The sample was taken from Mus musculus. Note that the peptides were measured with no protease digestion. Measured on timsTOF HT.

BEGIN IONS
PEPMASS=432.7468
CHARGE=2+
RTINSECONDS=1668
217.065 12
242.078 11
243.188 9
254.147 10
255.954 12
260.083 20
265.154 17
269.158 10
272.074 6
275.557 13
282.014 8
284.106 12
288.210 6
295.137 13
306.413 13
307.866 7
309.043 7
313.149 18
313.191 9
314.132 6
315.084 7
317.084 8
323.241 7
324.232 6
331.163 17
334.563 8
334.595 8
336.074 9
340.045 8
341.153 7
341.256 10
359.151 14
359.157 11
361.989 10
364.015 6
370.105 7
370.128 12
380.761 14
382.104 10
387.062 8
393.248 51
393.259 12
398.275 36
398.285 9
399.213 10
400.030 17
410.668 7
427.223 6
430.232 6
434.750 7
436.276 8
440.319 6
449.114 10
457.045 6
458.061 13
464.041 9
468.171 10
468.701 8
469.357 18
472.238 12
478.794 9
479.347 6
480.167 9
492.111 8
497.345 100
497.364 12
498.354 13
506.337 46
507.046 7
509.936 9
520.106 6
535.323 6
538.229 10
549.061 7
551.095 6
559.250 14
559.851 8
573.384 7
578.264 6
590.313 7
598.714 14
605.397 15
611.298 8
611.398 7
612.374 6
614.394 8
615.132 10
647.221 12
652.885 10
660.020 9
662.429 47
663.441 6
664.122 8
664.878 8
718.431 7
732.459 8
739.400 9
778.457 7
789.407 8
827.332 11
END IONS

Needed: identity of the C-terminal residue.
F = phenylalanine.

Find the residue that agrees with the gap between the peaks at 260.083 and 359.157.
The gap comes to 99.074. The residue that fits is valine (V), residue mass 99.068.

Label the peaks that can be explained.
265.154 is y2, 393.248 is y3, 506.337 is y4, 605.397 is y5, 662.429 is y6, 260.083 is b3, 359.157 is b4, 472.238 is b5, 242.078 is b3-H2O

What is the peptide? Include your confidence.
SDGVIKVF (firm)

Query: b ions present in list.
b3, b4 and b5.

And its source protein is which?
Cofilin-1 (Cfl1, P18760), residues 8 to 15.

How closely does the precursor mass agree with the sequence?
Error +4.4 ppm vs. calculated m/z 432.7449.

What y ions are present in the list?
y2, y3, y4, y5 and y6.